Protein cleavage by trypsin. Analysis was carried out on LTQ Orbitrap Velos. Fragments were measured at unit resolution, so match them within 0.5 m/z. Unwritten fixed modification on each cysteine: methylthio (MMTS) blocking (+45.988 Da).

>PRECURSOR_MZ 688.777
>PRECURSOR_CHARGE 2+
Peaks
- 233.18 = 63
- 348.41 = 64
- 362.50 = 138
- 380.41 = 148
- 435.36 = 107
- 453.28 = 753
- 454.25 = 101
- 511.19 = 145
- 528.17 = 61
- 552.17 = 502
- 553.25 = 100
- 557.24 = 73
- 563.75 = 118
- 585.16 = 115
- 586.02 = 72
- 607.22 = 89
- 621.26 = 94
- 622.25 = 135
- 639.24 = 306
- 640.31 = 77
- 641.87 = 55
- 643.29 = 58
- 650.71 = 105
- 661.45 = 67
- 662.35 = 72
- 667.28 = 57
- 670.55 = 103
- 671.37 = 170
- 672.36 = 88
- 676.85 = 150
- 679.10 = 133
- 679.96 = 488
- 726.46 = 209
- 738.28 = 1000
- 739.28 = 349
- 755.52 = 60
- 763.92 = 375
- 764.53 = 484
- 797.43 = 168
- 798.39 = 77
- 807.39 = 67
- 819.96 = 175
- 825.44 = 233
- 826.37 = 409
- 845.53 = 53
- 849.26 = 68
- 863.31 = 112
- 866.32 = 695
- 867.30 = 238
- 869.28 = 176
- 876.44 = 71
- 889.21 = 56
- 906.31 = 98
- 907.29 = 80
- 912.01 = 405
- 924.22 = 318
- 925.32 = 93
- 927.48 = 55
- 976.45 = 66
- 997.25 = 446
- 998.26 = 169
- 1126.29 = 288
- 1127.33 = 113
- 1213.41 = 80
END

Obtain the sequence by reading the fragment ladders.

Given a precursor m/z of 688.777 and a charge of 2+, the neutral mass equals 1375.539 Da.

y ions, from the C-terminus, starting at water plus a proton (19.018):
y(n) 453.28: +434.26 = a gap, not read here
y(n) 552.17: +98.89 = V
y(n) 738.28: +186.11 = W
y(n) 866.32: +128.04 = K/Q
y(n) 997.25: +130.93 = M
y(n) 1126.29: +129.04 = E
y(n) 1213.41: +87.12 = S
The whole peptide (MH+) lies 163.14 above the last y ion, matching Y

With a proton (1.007) as the starting point, the b ladder from the N-terminus reads:
b(n) 511.19: +510.18 = a gap, not read here
b(n) 639.24: +128.05 = K/Q
b(n) 825.44: +186.20 = W
b(n) 924.22: +98.78 = V
The gap from the last b ion to the whole peptide (MH+, less water) is 434.32, which corresponds to a gap, not read here

Together the steps give YSEM(K/Q)WV<gap 434.26>, with each open stretch written as its mass.

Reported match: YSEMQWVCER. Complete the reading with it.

- C[+45.9877]ER: calculated 434.141, observed 434.26
Whole peptide: calculated 1375.536 Da, measured 1375.539.

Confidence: almost certain
Assigned peaks:
738.28,y5+
453.28,y3+
866.32,y6+
552.17,y4+
679.96,parent-H2O++
997.25,y7+
739.28,y5+ isotope
924.22,b7+
639.24,b5+
1126.29,y8+
867.30,y6+ isotope
825.44,b6+
998.26,y7+ isotope
511.19,b4+
622.25,b5-NH3+
563.75,y8++
1127.33,y8+ isotope
454.25,y3+ isotope
553.25,y4+ isotope
906.31,b7-H2O+
621.26,b5-H2O+
925.32,b7+ isotope
607.22,y9++
1213.41,y9+
640.31,b5+ isotope
849.26,y6-NH3+
807.39,b6-H2O+
233.18,b2-H2O+